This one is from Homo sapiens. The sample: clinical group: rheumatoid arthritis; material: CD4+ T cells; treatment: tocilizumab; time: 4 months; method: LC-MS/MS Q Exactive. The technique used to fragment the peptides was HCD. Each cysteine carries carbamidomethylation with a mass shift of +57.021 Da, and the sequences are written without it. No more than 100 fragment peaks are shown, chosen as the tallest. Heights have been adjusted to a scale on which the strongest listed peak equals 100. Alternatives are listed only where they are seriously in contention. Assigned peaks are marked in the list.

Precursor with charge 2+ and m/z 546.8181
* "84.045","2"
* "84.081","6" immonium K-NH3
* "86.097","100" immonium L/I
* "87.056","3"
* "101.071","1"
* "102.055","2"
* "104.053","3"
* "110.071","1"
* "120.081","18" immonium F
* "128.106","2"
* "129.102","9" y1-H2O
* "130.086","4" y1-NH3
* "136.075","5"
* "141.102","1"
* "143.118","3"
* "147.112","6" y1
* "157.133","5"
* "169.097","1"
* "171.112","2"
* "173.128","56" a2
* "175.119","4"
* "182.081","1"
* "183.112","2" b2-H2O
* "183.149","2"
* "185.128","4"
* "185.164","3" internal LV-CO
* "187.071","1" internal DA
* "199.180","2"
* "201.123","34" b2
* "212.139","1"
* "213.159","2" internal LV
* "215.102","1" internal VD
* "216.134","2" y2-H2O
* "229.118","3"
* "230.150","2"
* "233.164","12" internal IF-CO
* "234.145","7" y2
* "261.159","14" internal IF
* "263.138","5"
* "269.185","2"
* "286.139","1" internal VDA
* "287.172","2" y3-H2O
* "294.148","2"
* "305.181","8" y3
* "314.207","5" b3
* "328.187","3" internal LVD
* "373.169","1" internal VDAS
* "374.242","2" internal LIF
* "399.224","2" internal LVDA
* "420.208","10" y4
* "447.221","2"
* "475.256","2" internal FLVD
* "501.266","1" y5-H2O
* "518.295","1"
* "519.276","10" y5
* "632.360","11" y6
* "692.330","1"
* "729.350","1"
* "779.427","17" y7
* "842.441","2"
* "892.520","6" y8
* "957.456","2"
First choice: SLIFLVDASK
Posterior probability: 99%
Mods: none | Calculated mass: 1091.6227 Da | Error: -0.9 ppm | Intensity explained: 84% | Cleavages seen: 8 of 9 | Protein match: X-ray repair cross-complementing protein 6 (XRCC6, P12956) | Residues: 37-46